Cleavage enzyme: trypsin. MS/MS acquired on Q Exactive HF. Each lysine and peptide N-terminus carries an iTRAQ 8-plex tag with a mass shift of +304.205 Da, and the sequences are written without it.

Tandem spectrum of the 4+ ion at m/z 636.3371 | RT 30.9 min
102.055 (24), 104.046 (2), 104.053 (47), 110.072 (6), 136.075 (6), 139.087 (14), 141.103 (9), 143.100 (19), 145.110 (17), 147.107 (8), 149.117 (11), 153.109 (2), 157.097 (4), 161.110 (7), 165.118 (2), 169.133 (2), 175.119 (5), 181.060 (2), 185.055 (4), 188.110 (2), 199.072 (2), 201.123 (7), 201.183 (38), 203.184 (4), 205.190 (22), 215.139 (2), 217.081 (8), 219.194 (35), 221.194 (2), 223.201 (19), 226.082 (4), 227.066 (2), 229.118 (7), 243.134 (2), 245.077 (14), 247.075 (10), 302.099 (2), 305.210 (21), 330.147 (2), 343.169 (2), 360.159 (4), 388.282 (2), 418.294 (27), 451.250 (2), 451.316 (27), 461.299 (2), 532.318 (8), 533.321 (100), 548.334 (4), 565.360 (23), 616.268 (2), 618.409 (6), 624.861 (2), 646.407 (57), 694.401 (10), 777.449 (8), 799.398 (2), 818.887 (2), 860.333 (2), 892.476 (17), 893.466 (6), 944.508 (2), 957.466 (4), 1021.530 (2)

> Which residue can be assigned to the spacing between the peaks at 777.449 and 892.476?
The separation is 115.027, consistent with aspartate (D) at residue mass 115.027.

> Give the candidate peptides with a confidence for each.
LDLMDEGTDARDVLENK
Match confidence: firm
Lower-ranked matches: none in contention

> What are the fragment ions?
[(102.055, "immonium E"), (104.053, "immonium M"), (199.072, "internal TD-H2O"), (201.123, "internal DL-CO"), (215.139, "internal LE-CO"), (217.081, "internal TD"), (227.066, "internal DE-H2O"), (229.118, "internal DL"), (243.134, "internal LE"), (245.077, "internal DE"), (247.075, "internal MD"), (302.099, "internal DEG"), (305.210, "intact tag"), (343.169, "internal DAR"), (360.159, "internal DLM"), (418.294, "b1"), (451.316, "y1"), (533.321, "b2"), (548.334, "y2-NH3"), (565.360, "y2"), (618.409, "a3"), (624.861, "y8++"), (646.407, "b3"), (694.401, "y3"), (777.449, "b4"), (818.887, "b12++"), (892.476, "b5"), (1021.530, "b6")]

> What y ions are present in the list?
y1, y2, y3 and y8.

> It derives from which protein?
Interferon-induced GTP-binding protein Mx (A0A3Q1GSW4), residues 207 to 223; the same sequence is also encoded elsewhere (other genes: 1).